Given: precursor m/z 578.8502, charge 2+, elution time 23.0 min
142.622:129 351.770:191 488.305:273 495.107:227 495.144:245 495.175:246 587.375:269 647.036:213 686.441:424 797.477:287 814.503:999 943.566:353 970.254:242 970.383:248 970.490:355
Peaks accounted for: 488.305 y4 | 587.375 y5 | 686.441 y6 | 814.503 y7 | 797.477 y7-NH3
First choice: LTQQVVVLEK
Confidence: good
Modifications: none; Chemical formula: C52H93N13O16; Mass error: -0.4 ppm; Explained intensity: 48%; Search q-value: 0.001; Species: Spironucleus salmonicida; Order not fixed by the main ion series: L1-Q3, V7-K10

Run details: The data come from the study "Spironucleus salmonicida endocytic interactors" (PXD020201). The sample was taken from Spironucleus salmonicida. Proteins were digested with trypsin. Instrument | Orbitrap Fusion Lumos.